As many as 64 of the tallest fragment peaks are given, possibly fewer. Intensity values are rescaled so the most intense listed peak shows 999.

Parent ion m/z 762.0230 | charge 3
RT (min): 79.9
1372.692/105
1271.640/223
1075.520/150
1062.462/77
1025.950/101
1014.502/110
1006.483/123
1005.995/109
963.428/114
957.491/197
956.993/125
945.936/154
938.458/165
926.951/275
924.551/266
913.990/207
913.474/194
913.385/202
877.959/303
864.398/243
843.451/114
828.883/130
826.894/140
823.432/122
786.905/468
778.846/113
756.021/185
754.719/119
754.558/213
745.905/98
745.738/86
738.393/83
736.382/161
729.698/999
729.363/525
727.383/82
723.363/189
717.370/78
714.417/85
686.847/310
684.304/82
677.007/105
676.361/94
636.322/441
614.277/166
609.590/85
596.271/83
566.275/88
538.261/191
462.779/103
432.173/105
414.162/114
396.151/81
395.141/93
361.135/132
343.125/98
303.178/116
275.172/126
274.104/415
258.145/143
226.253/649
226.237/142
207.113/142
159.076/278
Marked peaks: 275.172 y2 | 676.361 y6 | 823.432 y7 | 938.458 y8 | 1075.520 y9 | 538.261 y9^2+ | 1271.640 y11 | 636.322 y11^2+ | 1372.692 y12 | 686.847 y12^2+ | 736.382 y13^2+ | 786.905 y14^2+ | 843.451 y15^2+ | 926.951 y16^2+ | 159.076 b2 | 274.104 b3 | 361.135 b4 | 432.173 b5 | 258.145 y2-NH3 | 727.383 y13-H2O^2+ | 877.959 y16-H3PO4^2+ | 913.474 y17-H3PO4^2+ | 956.993 y18-H3PO4^2+ | 1014.502 y19-H3PO4^2+ | 343.125 b4-H2O | 414.162 b5-H2O | 614.277 b7-H3PO4 | 729.363 prec-H3PO4^3+ | 756.021 prec-H2O^3+ | 729.698 prec-H3PO4^3+ isotope | 957.491 y18-H3PO4^2+ isotope
Best match: TGDSAS[+79.9663]LTVTPVHDFTSNVQK (0.95)
Modified residues: phosphorylation on S6 | Calculated mass: 2283.0420 Da | Error: +2.3 ppm | Intensity explained: 60% | Bonds covered: 14 of 20 | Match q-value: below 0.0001 | Observed mass: 2283.047 Da

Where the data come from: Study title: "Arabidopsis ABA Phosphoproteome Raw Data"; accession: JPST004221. Organism(s): Arabidopsis thaliana. Conditions of this sample: strain: Col-0; genotype: wild type; material: shoot; treatment: abscisic acid (ABA); dose: 50 µM; time: 90 min; extract: phosphopeptide enrichment (HAMMOC). Proteolysis was carried out with trypsin. Spectra from Q Exactive, fragmentation method HCD.